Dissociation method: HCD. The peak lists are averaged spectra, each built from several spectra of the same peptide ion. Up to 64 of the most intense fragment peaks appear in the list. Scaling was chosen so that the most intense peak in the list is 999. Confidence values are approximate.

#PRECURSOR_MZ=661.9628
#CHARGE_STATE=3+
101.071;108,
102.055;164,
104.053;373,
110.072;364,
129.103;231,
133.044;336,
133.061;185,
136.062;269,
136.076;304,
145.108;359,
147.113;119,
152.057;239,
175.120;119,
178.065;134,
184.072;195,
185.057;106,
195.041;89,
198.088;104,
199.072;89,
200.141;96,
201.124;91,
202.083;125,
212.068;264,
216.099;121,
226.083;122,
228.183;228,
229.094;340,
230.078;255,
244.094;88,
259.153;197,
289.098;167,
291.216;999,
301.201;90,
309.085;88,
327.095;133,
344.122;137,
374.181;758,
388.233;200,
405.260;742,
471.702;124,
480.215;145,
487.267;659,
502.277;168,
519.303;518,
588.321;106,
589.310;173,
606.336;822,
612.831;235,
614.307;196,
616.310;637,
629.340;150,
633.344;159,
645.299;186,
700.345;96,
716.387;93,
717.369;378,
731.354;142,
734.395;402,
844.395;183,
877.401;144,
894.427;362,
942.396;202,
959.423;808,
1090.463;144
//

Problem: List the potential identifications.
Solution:
  (itraq4)-NDIENNDMC(cam)QSNNK(itraq4) [99%]

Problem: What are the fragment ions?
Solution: y1 at 291.216, y2 at 405.260, y3 at 519.303, y4 at 606.336, y5 at 734.395, y6 at 894.427, b1 at 259.153, b2 at 374.181, b3 at 487.267, b4 at 616.310, b6 at 844.395, b7 at 959.423, b8 at 1090.463, y2-NH3 at 388.233, y3-NH3 at 502.277, y4-H2O at 588.321, y4-NH3 at 589.310, y5-H2O at 716.387, y5-NH3 at 717.369, y6-NH3 at 877.401, b7-NH3 at 942.396, int SN-H2O at 184.072, int QS-H2O at 198.088, int SN at 202.083, int QS at 216.099, int EN-H2O at 226.083, int NN at 229.094, int ND at 230.078, int EN at 244.094, int C(cam)Q at 289.098, int NND at 344.122, immonium Q at 101.071, immonium E at 102.055, immonium M at 104.053, immonium C(cam) at 133.044, cleaved tag at 145.108

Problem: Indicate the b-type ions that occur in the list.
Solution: b1, b2, b3, b4, b6, b7 and b8.

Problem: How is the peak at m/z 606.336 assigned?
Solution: Ion: y4. m/z: 606.336. Corresponds to the last 4 residues (SNNK), charge 1+.